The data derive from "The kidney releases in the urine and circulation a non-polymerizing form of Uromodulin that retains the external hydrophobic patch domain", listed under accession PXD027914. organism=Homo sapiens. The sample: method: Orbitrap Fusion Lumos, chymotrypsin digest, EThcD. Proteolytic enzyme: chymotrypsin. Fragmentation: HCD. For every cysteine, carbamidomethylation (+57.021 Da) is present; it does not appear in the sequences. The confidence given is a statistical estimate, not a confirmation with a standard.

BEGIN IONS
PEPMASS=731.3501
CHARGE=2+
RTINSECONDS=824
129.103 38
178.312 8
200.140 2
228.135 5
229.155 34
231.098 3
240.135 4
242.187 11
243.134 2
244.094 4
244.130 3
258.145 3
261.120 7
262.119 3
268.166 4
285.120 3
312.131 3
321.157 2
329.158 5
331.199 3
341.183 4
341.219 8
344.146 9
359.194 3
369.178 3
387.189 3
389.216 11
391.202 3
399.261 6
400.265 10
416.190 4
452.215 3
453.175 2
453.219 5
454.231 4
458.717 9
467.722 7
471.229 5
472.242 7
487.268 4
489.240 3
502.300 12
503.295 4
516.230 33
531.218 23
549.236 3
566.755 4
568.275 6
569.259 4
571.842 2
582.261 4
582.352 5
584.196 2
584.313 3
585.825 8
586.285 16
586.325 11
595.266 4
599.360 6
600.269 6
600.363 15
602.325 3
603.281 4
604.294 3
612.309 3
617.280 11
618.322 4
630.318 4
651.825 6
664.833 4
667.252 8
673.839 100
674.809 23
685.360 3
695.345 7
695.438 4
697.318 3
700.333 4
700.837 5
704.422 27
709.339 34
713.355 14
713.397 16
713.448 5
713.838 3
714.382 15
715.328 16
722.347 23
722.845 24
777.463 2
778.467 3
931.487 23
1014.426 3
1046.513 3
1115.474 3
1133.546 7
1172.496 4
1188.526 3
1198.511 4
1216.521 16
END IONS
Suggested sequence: DGRSDTQRDTTPL [secure, 99%]
Mods: none
Chemical formula: C57H96N20O25
Calculated mass: 1460.6855 Da
Matched intensity: 38%
Protein match: Collagen alpha-1(VI) chain (COL6A1, P12109)
Position in protein: 729-741
Taxon: Homo sapiens
Precursor neutral mass: 1460.686 Da
Peptide ends: one end was not made by the enzyme
Matched peaks: 229.16 y2 +PL, 931.49 y8, 1046.51 y9 +D, 1133.55 y10 +S, 673.84 y12(2+) +GR, 329.16 b3 +DGR, 416.19 b4 +S, 531.22 b5 +D, 458.72 b8(2+) +TQR, 516.23 b9(2+) +D, 566.76 b10(2+) +T, 617.28 b11(2+) +T, 685.36 y6-NH3, 664.83 y12-H2O(2+), 312.13 b3-NH3, 1014.43 b9-NH3, 1115.47 b10-NH3, 1216.52 b11-NH3, 722.35 parent-H2O(2+), 722.85 parent-NH3(2+)